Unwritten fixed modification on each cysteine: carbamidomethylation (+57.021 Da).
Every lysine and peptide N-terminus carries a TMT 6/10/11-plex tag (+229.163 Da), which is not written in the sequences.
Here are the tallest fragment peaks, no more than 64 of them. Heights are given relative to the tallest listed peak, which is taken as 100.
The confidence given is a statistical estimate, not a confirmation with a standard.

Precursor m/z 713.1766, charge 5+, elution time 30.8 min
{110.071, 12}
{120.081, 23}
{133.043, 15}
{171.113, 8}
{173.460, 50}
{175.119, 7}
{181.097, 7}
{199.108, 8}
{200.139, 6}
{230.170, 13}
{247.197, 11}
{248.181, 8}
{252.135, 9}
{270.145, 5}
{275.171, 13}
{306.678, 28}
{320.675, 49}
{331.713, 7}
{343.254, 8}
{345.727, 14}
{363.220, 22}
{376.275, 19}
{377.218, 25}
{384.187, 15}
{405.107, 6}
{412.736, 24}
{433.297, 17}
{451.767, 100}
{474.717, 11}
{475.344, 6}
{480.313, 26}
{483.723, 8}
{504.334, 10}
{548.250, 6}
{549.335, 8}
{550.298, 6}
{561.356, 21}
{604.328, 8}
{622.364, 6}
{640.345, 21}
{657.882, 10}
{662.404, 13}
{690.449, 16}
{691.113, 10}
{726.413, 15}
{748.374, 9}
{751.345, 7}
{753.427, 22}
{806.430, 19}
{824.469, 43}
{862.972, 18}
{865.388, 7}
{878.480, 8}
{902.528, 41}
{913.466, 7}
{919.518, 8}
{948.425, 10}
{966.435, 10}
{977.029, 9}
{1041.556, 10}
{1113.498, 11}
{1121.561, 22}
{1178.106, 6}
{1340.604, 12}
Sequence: LHCLAPTANICEDIICHALLDPDKGTR (prob. 99%)
PTMs: only the fixed ones
Calculated monoisotopic mass: 3560.8308 Da
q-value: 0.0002
Observed mass: 3560.847 Da
Residues the ladder does not order: P6-N9, L19-D21, P22-D23, K24-T26
Explained peaks: 451.767 [y(6)++], 320.675 [b(3)++], 824.469 [b(5)], 902.528 [y(6)], 480.313 [b(2)], 377.218 [b(4)++], 412.736 [b(5)++], 753.427 [b(4)], 1121.561 [y(17)++], 640.345 [b(3)], 806.430 [y(12)++], 862.972 [y(13)++], 690.449 [y(4)], 726.413 [y(11)++], 384.187 [PTAN internal], 133.043 [imm. C(cam)], 345.727 [y(4)++], 230.170 [intact tag], 110.071 [imm. H], 657.882 [y(10)++], 1041.556 [y(16)++], 252.135 [APT-H2O internal], 977.029 [y(15)++], 919.518 [y(14)++], 343.254 [b(1)], 199.108 [PT internal], 604.328 [b(9)++], 171.113 [PT-CO internal], 181.097 [PT-H2O internal], 913.466 [y(22)+++], 175.119 [y(1)], 622.364 [y(9)++], 405.107 [CED internal], 1178.106 [y(18)++], 270.145 [APT internal]

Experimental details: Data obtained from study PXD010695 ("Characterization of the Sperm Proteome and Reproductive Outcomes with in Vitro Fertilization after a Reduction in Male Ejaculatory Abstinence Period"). Origin (species): Homo sapiens. The sample: material: sperm from semen; clinical group: normal. Proteolysis: trypsin. Measured on Orbitrap Fusion (HCD).